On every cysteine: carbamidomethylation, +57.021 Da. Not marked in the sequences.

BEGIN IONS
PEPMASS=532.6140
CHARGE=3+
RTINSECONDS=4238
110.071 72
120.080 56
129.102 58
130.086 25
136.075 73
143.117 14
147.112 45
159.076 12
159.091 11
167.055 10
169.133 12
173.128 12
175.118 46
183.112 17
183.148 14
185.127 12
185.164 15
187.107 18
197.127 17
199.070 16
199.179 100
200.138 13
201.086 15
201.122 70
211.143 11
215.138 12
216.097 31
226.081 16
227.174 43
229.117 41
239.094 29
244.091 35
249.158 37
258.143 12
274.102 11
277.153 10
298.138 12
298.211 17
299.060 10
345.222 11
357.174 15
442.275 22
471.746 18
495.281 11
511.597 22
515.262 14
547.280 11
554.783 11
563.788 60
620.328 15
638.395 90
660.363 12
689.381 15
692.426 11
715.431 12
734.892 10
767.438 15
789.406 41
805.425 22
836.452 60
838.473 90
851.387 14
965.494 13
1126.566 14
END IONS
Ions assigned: {"H immonium": 110.07, "y10²⁺": 563.79, "y1-H2O": 129.10, "y1": 147.11, "b2": 244.09, "a2": 216.10, "y1-NH3": 130.09, "y7": 805.43, "y8²⁺": 471.75, "b2-H2O": 226.08, "b3": 357.17, "y11²⁺": 620.33, "y10": 1126.57, "y9²⁺": 515.26, "y2-H2O": 258.14, "y10-H2O²⁺": 554.78}
Best match: NELLPSHSLELSEK (confident, 99%)
Monoisotopic mass: 1594.8203 Da | Matched intensity: 27% | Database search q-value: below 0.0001 | Source protein: Proteasome maturation protein (POMP, A0A671UVY6) | Position in protein: 65-78 | Protein's organism: Sparus aurata | Order taken from the database: N1-E2, S8-E13
Likely co-fragmented peptide: LIAEPVPGIR/2 at m/z 532.83, with y1 175.12, b2 227.17, b3 298.21, y3 345.22, y4 442.28, y6 638.40, y7 767.44, y8 838.47

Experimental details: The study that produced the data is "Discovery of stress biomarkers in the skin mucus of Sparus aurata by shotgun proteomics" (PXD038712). organism=Sparus aurata. Sample conditions: material: skin mucus; treatment: hypoxia. Proteolysis was carried out with trypsin. The experiment used Q Exactive as its mass spectrometer.